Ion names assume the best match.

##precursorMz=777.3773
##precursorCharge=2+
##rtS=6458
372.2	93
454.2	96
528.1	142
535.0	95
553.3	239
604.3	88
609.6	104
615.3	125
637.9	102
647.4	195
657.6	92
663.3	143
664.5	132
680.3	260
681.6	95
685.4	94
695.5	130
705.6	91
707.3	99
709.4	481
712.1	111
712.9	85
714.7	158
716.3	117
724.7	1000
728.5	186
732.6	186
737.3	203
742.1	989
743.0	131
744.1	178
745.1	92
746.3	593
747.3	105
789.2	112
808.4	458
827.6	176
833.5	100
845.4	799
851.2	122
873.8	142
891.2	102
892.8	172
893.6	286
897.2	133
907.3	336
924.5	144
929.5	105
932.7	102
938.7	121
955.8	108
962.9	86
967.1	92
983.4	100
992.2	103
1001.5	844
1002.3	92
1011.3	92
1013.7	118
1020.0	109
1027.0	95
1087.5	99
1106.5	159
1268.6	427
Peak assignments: 553.3 is y(5), 709.4 is y(7) +GV, 808.4 is y(8) +V, 907.3 is y(9) +V, 1268.6 is y(12) +PTY, 647.4 is b(6), 746.3 is b(7) +V, 845.4 is b(8) +V, 1001.5 is b(10) +GV, 728.5 is b(7)-H2O, 827.6 is b(8)-H2O, 747.3 is b(7) isotope
Possible identities:
* GDIPTYVVGVNADAY, 0.85
Theoretical neutral mass: 1552.7409 Da | Precursor mass error: -0.6 ppm | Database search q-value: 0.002 | Observed mass: 1552.740 Da | Stretches of unproven order: G1-I3, P4-Y6, G9-V10, N11-Y15

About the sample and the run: Sample: Arabidopsis thaliana. Experimental condition: strain: Col-0; material: whole seedlings; genotype: overexpression of GFP-ΔMRF7 (lacking DUF593); treatment: GFP-Trap pull-down; time: 2 weeks; medium: half-strength MS agar; extract: GFP-Trap co-immunoprecipitate, in-gel trypsin digest. The protein sample was treated with trypsin for digestion. Fragmentation: CID; instrument: LTQ Orbitrap Velos. Fragment tolerance: 0.5 m/z.